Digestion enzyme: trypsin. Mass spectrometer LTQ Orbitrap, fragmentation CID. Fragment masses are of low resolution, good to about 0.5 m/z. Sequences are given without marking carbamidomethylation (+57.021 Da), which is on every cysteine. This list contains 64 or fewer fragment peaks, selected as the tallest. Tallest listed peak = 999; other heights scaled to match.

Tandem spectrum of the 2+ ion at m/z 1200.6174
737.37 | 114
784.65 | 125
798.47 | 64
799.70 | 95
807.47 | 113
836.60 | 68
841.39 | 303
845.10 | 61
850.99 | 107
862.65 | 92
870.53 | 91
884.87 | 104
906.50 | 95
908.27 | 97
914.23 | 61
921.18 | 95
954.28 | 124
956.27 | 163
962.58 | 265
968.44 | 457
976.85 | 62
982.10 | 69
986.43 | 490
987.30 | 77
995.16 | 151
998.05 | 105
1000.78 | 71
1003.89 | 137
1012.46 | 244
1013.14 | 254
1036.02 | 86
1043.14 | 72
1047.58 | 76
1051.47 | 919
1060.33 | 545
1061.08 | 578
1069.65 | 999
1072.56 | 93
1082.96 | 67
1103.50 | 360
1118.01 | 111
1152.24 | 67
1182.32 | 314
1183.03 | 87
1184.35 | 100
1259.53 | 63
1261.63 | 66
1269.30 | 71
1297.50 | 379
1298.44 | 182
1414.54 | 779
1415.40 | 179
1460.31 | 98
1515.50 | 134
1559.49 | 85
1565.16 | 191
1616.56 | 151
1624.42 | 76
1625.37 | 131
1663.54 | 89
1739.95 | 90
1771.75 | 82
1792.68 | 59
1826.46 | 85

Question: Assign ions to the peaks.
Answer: 737.37 y(6), 968.44 b(9)-H2O, 986.43 b(9), 987.30 b(9) isotope, 1013.14 b(19)++, 1069.65 b(20)++, 1103.50 y(10), 1118.01 b(21)++, 1182.32 b(11), 1297.50 b(12), 1298.44 b(12) isotope, 1414.54 y(13), 1415.40 y(13) isotope, 1515.50 y(14), 1616.56 y(15), 1663.54 b(16), 1792.68 b(17)

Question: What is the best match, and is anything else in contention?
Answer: IYLDHAATTPVDPAVVETMLPF, very strong, 99%